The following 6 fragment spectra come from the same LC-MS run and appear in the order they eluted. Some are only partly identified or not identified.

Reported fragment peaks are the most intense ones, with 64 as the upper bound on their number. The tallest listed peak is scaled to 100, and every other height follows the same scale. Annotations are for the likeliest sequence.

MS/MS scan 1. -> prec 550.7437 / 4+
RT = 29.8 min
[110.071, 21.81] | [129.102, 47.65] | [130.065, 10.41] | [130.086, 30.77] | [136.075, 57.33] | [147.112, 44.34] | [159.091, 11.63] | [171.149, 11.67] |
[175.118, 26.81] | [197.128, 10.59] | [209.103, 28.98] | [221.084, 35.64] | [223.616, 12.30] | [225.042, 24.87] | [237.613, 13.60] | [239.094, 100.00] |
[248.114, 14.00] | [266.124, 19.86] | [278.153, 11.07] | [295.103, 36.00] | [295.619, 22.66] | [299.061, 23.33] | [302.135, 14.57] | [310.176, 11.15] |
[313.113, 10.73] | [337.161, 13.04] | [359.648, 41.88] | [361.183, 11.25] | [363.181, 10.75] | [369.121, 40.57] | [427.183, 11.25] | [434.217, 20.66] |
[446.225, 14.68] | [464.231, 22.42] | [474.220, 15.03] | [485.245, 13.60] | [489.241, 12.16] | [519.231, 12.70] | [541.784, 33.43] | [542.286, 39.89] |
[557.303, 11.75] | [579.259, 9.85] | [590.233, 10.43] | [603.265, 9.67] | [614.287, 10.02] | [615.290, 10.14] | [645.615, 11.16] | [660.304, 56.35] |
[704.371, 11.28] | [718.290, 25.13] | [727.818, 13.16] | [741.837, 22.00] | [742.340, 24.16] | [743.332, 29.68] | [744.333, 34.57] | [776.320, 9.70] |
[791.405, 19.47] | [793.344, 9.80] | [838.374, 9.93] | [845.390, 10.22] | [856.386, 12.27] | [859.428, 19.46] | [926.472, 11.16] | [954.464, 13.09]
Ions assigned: 110.071 -> immonium H; 129.102 -> y1-H2O; 130.086 -> y1-NH3; 136.075 -> immonium Y; 147.112 -> y1; 159.091 -> immonium W; 237.613 -> b5++; 248.114 -> b3-H2O; 266.124 -> b3; 278.153 -> y2; 302.135 -> b6++; 337.161 -> b4; 359.648 -> b7++; 446.225 -> a5; 464.231 -> y3; 474.220 -> b5; 603.265 -> b6; 645.615 -> y15+++; 660.304 -> y10++; 718.290 -> b7; 741.837 -> y11++; 742.340 -> y11++ iso1
Likeliest peptide: GAHAHEDYPDRN[+0.9840]DKEWMK 90%
Modifications: deamidation on N12 | Explained intensity: 40% | Measured neutral mass: 2198.946 Da | Order not fixed by the main ion series: G1-H3, P9-E15

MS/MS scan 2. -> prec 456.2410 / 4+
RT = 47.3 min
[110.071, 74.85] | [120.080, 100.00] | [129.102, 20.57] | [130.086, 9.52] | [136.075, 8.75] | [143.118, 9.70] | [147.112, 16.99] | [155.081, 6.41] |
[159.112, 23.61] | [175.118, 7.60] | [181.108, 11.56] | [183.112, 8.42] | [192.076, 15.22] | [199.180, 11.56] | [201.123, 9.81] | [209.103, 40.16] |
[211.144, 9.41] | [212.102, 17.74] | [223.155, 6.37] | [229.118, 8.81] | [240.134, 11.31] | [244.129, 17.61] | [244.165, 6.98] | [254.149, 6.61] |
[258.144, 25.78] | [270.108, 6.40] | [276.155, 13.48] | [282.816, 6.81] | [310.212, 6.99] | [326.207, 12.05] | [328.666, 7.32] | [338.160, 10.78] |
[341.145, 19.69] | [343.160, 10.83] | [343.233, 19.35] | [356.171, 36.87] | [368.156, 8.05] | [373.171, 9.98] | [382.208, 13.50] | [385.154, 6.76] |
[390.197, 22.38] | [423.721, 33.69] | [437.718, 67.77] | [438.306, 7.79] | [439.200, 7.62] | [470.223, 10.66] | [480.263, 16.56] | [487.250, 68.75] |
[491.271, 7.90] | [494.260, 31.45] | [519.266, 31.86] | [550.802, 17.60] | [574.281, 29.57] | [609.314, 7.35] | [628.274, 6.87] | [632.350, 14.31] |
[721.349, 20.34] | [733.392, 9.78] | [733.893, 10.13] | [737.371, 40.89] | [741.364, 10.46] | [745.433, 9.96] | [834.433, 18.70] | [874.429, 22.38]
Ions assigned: 110.071 -> immonium H; 120.080 -> immonium F; 129.102 -> y1-H2O; 130.086 -> y1-NH3; 147.112 -> y1; 155.081 -> internal PG; 181.108 -> internal AH-CO; 209.103 -> internal AH; 212.102 -> internal PN; 244.129 -> y4++; 254.149 -> internal PGV; 258.144 -> y2-H2O; 276.155 -> y2; 338.160 -> b3-H2O; 341.145 -> internal PNE; 356.171 -> b3; 373.171 -> y3-NH3; 382.208 -> internal PGVQ; 390.197 -> y3; 437.718 -> b8++; 470.223 -> y4-NH3; 487.250 -> y4; 494.260 -> b9++; 519.266 -> internal PGVQH; 550.802 -> b10++; 574.281 -> y5; 609.314 -> b6; 632.350 -> internal PGVQHI; 721.349 -> y6; 733.392 -> y13++; 733.893 -> y13++ iso1; 737.371 -> b7; 834.433 -> y7; 874.429 -> b8
Likeliest peptide: FAHPGVQHILFSPNEK isolated at M+1 99%
Modifications: none | Explained intensity: 73% | Measured neutral mass: 1820.935 Da (M+1 peak) | Order not fixed by the main ion series: F1-H3, P4-V6

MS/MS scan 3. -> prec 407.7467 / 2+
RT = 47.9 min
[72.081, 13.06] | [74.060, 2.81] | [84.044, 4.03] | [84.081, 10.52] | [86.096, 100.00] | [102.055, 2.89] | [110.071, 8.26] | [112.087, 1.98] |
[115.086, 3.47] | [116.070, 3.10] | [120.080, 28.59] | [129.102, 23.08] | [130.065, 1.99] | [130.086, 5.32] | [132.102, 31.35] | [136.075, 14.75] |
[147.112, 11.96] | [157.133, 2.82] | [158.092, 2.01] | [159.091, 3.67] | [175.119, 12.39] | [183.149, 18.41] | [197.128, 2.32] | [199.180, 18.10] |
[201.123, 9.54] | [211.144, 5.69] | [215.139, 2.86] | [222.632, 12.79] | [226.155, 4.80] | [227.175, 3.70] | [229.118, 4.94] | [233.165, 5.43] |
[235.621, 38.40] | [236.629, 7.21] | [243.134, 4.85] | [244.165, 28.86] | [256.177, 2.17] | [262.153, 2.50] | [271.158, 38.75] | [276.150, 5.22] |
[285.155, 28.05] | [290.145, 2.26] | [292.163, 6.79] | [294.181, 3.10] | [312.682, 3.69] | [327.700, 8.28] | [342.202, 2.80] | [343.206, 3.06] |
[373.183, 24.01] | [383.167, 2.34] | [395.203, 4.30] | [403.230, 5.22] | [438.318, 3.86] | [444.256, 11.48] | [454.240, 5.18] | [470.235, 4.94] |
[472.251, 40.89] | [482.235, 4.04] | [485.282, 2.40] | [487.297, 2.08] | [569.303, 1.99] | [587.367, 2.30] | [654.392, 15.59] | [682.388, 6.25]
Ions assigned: 72.081 -> immonium V; 74.060 -> a1; 86.096 -> immonium L/I; 112.087 -> immonium R-NH3; 132.102 -> y1; 227.175 -> y2-H2O; 236.629 -> b4++; 276.150 -> b5-H2O++; 285.155 -> b5++; 373.183 -> b3; 444.256 -> a4; 454.240 -> b4-H2O; 472.251 -> b4; 569.303 -> b5; 654.392 -> a6; 682.388 -> b6
Likeliest peptide: TDRVPIL isolated at M+1 70%; else another sequence or form 30%
Measured neutral mass: 813.479 Da (M+1 peak)

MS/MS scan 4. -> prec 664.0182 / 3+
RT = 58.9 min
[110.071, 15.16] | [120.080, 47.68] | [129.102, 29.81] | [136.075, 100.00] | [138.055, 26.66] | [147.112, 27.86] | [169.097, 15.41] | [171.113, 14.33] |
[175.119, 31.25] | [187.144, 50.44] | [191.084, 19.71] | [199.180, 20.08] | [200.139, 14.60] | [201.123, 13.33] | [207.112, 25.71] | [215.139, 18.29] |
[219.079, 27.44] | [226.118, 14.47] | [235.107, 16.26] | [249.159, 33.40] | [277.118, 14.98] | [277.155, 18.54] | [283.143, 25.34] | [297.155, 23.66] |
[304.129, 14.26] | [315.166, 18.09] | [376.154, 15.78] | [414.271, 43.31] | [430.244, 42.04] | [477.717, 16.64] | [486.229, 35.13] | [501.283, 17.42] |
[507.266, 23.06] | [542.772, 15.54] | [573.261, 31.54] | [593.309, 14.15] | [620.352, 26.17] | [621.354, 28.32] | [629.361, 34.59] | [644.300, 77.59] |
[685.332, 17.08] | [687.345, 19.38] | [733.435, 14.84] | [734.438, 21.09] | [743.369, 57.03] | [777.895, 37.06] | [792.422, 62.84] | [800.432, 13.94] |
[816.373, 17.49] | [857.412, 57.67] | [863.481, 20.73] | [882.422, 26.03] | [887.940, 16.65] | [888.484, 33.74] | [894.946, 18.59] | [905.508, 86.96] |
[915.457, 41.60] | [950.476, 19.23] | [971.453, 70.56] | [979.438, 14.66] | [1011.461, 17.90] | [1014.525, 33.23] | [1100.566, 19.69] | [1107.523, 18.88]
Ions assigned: 129.102 -> y1-H2O; 136.075 -> immonium Y; 147.112 -> y1; 169.097 -> internal PA; 171.113 -> internal AV; 249.159 -> y5-H2O++; 277.155 -> internal LY; 414.271 -> y4; 477.717 -> b9-NH3++; 486.229 -> b9++; 501.283 -> y9-NH3++; 542.772 -> b10++; 573.261 -> b5; 629.361 -> y6; 644.300 -> b6; 743.369 -> b7; 792.422 -> y7; 857.412 -> b8; 888.484 -> y8-NH3; 905.508 -> y8; 971.453 -> b9
Likeliest peptide: RTAEDAVNNILYNTPAVK isolated at M+1 99%
Modifications: none | Explained intensity: 47% | Measured neutral mass: 1989.033 Da (M+1 peak) | Order not fixed by the main ion series: R1-D5, N13-T14, P15-V17

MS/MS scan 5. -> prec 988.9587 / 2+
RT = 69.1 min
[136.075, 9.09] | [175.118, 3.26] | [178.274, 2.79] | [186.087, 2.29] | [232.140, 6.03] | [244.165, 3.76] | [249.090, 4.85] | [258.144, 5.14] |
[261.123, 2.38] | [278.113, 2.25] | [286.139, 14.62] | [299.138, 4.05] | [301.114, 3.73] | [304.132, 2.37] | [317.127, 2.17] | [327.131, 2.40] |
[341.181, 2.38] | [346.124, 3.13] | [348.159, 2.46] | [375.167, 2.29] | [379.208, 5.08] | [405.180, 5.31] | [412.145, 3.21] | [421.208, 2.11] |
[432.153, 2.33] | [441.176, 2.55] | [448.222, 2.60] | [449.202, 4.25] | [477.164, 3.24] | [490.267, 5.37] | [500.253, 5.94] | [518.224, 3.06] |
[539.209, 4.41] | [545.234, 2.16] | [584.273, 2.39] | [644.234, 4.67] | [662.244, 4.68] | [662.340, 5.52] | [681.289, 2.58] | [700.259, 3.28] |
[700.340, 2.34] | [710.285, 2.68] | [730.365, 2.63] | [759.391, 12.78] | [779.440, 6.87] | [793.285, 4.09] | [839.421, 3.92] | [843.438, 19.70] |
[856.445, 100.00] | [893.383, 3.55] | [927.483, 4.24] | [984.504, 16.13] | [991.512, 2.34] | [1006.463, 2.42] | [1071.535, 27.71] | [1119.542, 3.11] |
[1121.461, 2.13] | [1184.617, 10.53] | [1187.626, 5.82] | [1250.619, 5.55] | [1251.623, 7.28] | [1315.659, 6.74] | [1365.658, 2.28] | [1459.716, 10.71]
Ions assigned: 175.118 -> y1; 232.140 -> y2; 346.124 -> internal TED; 379.208 -> y3; 477.164 -> b4; 662.340 -> y5; 759.391 -> y6; 839.421 -> y7-NH3; 856.445 -> y7; 927.483 -> y8; 984.504 -> y9
Likeliest peptide: MTEDGDMLPGAPPPWFGR isolated at M+3 98%
Modifications: none | Explained intensity: 39% | Measured neutral mass: 1975.903 Da (M+3 peak) | Order not fixed by the main ion series: M1-D4, G5-P9, P14-W15

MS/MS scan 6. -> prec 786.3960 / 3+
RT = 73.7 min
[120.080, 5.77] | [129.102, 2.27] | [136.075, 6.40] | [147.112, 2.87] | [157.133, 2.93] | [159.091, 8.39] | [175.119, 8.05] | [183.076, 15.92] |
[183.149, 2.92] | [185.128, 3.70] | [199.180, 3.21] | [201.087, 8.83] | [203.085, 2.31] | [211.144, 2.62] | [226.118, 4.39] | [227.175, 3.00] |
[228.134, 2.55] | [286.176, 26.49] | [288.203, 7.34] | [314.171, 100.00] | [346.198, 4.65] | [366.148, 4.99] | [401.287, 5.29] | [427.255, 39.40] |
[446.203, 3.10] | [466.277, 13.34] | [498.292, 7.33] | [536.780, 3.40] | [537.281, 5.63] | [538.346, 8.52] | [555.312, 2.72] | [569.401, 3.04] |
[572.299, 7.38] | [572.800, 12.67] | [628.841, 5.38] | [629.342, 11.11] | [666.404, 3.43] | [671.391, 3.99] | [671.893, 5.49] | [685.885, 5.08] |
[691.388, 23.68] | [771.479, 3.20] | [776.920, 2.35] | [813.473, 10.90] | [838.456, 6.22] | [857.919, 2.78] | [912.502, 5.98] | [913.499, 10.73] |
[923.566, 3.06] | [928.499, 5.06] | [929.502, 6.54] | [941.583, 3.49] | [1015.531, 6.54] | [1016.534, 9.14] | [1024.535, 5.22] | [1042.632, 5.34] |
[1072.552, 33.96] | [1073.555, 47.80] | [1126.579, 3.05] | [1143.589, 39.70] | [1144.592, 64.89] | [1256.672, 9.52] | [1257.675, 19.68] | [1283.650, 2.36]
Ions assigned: 120.080 -> immonium F; 136.075 -> immonium Y; 157.133 -> a2; 159.091 -> immonium W; 175.119 -> y1; 185.128 -> b2; 286.176 -> a3; 314.171 -> b3; 346.198 -> y6++; 466.277 -> y4; 691.388 -> y6; 838.456 -> y7; 1024.535 -> y8
Likeliest peptide: ALESGQLAGYAGDVWFPQPPPR isolated at M+1 70%; else another sequence or form 30%
Measured neutral mass: 2356.166 Da (M+1 peak)

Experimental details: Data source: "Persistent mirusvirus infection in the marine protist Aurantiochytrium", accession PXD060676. The study asks whether two mirusvirus-like genomic elements in the marine protist Aurantiochytrium limacinum, an episome (AurliV-1) and a chromosomal integrant (AurliV-2), are expressed and produce virions. Proteomes of cells grown in standard medium and under starvation were compared by label-free DDA and DIA LC-MS/MS to detect and quantify viral proteins. The sample: organism: Aurantiochytrium limacinum; strain: ATCC MYA-1381. The sample was digested using trypsin. Fragment spectra were generated by HCD and measured on Orbitrap Fusion Lumos.